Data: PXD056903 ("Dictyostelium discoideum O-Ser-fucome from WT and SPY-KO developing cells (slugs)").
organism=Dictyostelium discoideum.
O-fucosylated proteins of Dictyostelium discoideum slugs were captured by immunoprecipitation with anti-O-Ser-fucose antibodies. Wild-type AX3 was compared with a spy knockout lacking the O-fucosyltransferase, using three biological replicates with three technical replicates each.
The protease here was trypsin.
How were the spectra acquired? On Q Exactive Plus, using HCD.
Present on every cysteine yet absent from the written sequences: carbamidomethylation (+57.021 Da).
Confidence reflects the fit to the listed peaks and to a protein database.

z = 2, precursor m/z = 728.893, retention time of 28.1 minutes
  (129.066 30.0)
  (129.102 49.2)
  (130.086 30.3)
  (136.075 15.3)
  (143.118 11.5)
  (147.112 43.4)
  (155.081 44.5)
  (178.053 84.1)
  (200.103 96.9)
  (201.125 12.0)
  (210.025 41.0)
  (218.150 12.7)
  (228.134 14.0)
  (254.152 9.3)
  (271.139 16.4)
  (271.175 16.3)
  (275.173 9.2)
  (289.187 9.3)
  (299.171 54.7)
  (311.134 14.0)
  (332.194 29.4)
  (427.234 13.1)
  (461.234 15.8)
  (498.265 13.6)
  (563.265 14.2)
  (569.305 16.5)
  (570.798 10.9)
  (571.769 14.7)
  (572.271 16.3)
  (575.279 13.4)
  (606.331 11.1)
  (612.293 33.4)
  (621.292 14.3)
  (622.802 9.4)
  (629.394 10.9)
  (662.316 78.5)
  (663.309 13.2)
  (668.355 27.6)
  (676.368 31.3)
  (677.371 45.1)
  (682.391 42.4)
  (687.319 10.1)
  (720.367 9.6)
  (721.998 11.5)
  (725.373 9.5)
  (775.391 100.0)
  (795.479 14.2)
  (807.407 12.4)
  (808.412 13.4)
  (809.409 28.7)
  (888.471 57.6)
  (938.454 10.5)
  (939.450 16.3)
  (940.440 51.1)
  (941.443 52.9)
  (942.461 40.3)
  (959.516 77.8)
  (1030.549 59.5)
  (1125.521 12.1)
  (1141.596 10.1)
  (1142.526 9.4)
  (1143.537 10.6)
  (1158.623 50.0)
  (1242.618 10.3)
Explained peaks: y1 = 147.112 | y2 = 218.150 | y3 = 275.173 | y4 = 332.194 | y5 = 461.234 | y6 = 575.279 | y7 = 662.316 | y8 = 775.391 | y9 = 888.471 | y10 = 959.516 | y11 = 1030.549 | y12 = 1158.623 | b2 = 129.066 | b3 = 200.103 | b4 = 299.171 | b5 = 427.234 | b6 = 498.265 | b7 = 569.305 | b8 = 682.391 | b9 = 795.479 | y1-H2O = 129.102 | y1-NH3 = 130.086 | y2-NH3 = 201.125 | y12-NH3 = 1141.596 | y12-H2O 2+ = 570.798 | a4 = 271.175 | p-NH3 2+ = 720.367 | int(VQ) = 228.134 | int(QAA) = 271.139
First choice: GAAVQAAILSNEGGAK (prob. 99%)
PTMs: none | Molecular formula: C61H105N19O22 | Calculated monoisotopic mass: 1455.7682 Da | Matched intensity: 56% | Bond coverage: 14 of 15 | Cleavage: one end was not made by the enzyme | Order not fixed by the main ion series: G1-A2